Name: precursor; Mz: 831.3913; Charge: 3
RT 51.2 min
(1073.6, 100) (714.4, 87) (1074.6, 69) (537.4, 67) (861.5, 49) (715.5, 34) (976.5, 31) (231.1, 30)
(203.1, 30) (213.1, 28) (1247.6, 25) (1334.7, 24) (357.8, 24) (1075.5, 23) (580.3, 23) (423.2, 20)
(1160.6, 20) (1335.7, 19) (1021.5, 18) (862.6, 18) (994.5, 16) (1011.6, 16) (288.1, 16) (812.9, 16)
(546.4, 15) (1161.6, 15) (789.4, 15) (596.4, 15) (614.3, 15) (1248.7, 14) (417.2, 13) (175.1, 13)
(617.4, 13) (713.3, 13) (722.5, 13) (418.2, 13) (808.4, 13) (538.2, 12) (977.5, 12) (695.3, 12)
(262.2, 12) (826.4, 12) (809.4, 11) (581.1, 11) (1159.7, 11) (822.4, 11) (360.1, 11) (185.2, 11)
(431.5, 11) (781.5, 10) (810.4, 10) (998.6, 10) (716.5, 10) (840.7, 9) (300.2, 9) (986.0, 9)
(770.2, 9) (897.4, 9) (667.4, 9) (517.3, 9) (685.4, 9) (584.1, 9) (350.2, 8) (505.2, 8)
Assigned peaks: {"1073.6": "y9", "714.4": "y6", "1074.6": "y9 isotope", "537.4": "y9 2+", "861.5": "y7", "715.5": "y6 isotope", "976.5": "y8", "231.1": "b2", "203.1": "a2", "213.1": "b2-H2O", "1247.6": "y11", "1334.7": "y12", "423.2": "a4", "1160.6": "y10", "1335.7": "y12 isotope", "1021.5": "y18 2+", "862.6": "y7 isotope", "994.5": "b9-NH3", "1011.6": "b9", "288.1": "b3", "546.4": "y4", "1161.6": "y10 isotope", "789.4": "y14-H2O 2+", "596.4": "b5-H2O", "614.3": "b5", "1248.7": "y11 isotope", "417.2": "y3", "175.1": "y1", "617.4": "y5", "713.3": "b6", "808.4": "b7-H2O", "977.5": "y8 isotope", "695.3": "b6-H2O", "826.4": "b7", "1159.7": "b21 2+", "431.5": "y7 2+", "897.4": "b8", "685.4": "a6"}
Top candidate: TEGYYVLANFSSSPDFPAELER (99%)
Calculated mass: 2491.1543 Da | Mass error: -0.9 ppm | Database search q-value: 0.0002 | Protein: Small ribosomal subunit protein bS6 (rpsF, B8I3W6) | Protein's organism: Ruminiclostridium cellulolyticum | Measured neutral mass: 2491.152 Da | Stretches of unproven order: T1-E2, L20-E21

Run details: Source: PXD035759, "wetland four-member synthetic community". A four-species synthetic wetland community (cellulolytic fermenter, sulfate reducer, hydrogenotrophic and acetoclastic methanogens) was grown on cellulose for 7 days, with or without daily sulfate addition, to study cross-feeding and the response to sulfate intrusion. Sample conditions: organism: Ruminiclostridium cellulolyticum + Desulfovibrio vulgaris + Methanospirillum hungatei + Methanosaeta concilii; strain: H10 + Hildenborough + JF-1 + GP6; material: cells (quad-culture cell pellet); medium: modified VM medium with 10 g/L cellulose. Cleavage enzyme: trypsin. Spectra were recorded on LTQ Orbitrap Elite using HCD fragmentation. The fragment scans are low resolution (about ±0.5 m/z).